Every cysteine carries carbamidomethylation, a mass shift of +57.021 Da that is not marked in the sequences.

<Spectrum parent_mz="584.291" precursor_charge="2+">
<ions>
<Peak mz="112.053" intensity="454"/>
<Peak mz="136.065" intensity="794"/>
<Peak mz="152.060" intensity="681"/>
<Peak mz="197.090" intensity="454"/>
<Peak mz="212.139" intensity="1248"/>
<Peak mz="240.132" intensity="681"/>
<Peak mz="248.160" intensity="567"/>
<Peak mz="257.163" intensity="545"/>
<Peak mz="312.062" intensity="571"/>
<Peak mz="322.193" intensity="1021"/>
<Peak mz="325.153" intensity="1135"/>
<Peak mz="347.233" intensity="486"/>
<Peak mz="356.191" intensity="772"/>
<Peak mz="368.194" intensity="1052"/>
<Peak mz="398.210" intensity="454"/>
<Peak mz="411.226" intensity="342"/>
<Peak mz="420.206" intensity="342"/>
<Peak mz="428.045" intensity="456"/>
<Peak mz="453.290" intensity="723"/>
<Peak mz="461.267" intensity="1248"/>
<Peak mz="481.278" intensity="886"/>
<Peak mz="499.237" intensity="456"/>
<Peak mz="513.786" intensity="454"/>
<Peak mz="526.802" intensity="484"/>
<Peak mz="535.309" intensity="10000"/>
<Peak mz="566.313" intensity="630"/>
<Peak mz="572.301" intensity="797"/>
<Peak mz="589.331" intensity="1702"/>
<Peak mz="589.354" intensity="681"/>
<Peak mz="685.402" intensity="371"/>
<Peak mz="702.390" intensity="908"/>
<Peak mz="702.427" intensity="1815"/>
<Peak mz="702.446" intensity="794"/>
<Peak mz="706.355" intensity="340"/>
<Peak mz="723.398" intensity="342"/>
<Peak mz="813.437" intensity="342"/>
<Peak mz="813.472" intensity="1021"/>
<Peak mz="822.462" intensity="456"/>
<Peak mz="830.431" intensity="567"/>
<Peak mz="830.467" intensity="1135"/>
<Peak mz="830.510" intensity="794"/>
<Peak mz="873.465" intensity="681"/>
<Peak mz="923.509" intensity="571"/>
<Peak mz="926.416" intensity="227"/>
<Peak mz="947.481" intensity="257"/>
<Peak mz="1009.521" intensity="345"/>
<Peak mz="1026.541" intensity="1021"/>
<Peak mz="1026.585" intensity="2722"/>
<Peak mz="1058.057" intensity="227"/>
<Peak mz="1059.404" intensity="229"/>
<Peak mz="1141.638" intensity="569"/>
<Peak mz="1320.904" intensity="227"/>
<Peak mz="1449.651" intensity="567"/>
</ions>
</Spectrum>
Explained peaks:
  240.132 b3-H3PO4
  248.160 y2
  347.233 y3
  356.191 int(LQN)
  368.194 b4-H3PO4
  461.267 y4
  481.278 b5-H3PO4
  535.309 precursor-H3PO4^2
  572.301 y5-NH3
  589.331 y5
  702.427 y6
  813.437 y7-NH3
  822.462 b8-H3PO4
  830.467 y7
  923.509 b9-H3PO4
Likeliest peptide: AS[Phospho]VQLQNVTK (0.99)
Modifications: phosphorylation on S2; Elemental formula: C46H83N14O19P; Taxon: Escherichia coli; Order not shown by the fragments: A1-V3, T9-K10

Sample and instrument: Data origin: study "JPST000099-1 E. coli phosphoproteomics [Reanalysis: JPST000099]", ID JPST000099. The sample was obtained from Escherichia coli. Recorded for this sample: extract: phosphopeptide enrichment. Protein digestion was performed with trypsin. These spectra were measured on TripleTOF 5600.